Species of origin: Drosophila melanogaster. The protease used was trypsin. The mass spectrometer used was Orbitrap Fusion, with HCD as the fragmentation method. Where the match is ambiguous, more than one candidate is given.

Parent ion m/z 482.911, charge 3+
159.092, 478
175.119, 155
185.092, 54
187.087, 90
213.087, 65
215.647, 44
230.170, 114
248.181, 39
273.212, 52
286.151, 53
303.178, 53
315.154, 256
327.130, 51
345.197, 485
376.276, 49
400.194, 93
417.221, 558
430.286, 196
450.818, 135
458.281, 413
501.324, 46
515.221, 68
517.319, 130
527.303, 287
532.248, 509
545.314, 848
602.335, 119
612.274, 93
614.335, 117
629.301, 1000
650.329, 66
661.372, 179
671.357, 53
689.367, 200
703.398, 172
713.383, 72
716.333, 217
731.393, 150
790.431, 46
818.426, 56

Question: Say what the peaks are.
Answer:
- y1 +R, 175.119
- y2 +Q, 303.178
- y3 +N, 417.221
- y4 +D, 532.248
- y5 +P, 629.301
- y5++, 315.154
- y6 +S, 716.333
- b1 +[TMT6plex]-D, 345.197
- b2 +I, 458.281
- b3 +S, 545.314
- b4 +W, 731.393
- b5 +S, 818.426
- y2-NH3, 286.151
- y3-NH3, 400.194
- y4-NH3, 515.221
- y5-NH3, 612.274
- b3-H2O, 527.303
- b4-H2O, 713.383
- a2, 430.286
- a3, 517.319
- a4, 703.398
- a5, 790.431
- int(SP), 185.092
- int(PD), 213.087
- int(PDN), 327.130
- imm W, 159.092
- tag ion, 230.170

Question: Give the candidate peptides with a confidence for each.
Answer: [TMT6plex]-DISWSPDNQR (prob. 0.99)

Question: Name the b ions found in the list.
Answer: b1, b2, b3, b4 and b5.

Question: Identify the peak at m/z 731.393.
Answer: It is b4 at m/z 731.393: the first 4 residues (DISW), charge 1+.

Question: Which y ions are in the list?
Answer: y1, y2, y3, y4, y5 and y6.